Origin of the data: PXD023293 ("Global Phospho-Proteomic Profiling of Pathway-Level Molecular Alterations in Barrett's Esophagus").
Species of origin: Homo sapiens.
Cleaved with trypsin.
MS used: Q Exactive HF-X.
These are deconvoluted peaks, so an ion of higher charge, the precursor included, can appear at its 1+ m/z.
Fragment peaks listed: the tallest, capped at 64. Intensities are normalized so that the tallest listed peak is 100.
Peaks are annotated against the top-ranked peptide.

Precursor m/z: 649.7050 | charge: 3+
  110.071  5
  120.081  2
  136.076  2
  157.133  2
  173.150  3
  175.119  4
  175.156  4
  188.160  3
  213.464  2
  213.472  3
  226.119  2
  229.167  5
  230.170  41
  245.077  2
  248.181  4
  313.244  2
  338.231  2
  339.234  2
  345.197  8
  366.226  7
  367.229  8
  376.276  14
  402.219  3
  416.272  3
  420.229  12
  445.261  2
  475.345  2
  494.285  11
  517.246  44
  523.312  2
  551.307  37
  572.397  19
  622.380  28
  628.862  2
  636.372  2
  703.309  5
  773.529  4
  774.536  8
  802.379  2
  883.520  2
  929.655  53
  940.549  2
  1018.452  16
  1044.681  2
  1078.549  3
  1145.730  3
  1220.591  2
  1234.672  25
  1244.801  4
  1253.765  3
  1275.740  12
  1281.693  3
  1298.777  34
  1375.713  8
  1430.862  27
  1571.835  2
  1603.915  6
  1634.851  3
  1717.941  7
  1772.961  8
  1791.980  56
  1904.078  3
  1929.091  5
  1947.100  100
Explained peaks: 376.28 y1, 475.35 y2, 572.40 y3, 929.66 y4, 1044.68 y5, 1145.73 y6, 1244.80 y7, 1430.86 y9, 345.20 b1, 402.22 b2, 517.25 b3, 703.31 b5, 802.38 b6, 1018.45 b8, 1375.71 b9, 1571.84 b11, 1947.10 p, 230.17 whole tag
Match: (tmt)-DGN(deam)GEVTDK(tmt)PVK(tmt) - 99%
Elemental formula: C76[13C]12H146N17[15N]3O28 | Calculated monoisotopic mass: 1946.0929 Da | Intensity explained: 50% | Backbone bonds with an ion: 10 of 11 | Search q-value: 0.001 | Species: Homo sapiens | Neutral mass: 1946.093 Da